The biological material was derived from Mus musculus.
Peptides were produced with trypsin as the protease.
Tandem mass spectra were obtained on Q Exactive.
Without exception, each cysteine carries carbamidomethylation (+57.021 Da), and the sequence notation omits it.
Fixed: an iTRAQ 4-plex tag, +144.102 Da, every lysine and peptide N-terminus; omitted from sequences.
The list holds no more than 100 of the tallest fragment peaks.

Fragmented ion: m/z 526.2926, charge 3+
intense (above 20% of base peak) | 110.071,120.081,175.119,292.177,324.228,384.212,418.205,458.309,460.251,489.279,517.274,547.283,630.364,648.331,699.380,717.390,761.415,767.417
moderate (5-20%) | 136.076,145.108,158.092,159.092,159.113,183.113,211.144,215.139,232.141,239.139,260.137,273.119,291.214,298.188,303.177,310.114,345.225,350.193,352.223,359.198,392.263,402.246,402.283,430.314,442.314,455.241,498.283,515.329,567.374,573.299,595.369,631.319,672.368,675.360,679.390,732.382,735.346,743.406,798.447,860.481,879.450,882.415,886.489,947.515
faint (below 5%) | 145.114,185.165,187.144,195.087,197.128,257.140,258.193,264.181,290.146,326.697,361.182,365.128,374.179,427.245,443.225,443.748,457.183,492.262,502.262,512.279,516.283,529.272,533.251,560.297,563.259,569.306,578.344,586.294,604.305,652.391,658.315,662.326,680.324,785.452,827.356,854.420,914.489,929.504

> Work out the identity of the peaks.
cleaved tag 145.108, y1-17 158.092, y1 175.119, int LT-28 187.144, int LT-18 197.128, int LT 215.139, a1 232.141, b1 260.137, y2-17 273.119, y2 290.146, b2 361.182, b3 418.205, y4-17 443.225, y4 460.251, a4 489.279, b4 517.274, y5-18 529.272, y5 547.283, b5 630.364, y6 648.331, b6-18 699.380, b6 717.390, y7-18 743.406, y7 761.415, b7-18 798.447, y8 860.481, y9-18 929.504, y9 947.515

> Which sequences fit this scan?
  DTGVISVLTSGLDR, 0.99

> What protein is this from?
Cadherin-1 (Cdh1, P09803), residues 324 to 337.

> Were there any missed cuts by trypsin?
No missed cleavages.

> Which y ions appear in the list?
y1, y2, y4, y5, y6, y7, y8 and y9.

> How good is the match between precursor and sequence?
We calculate m/z 526.2936, so the error is -1.9 ppm.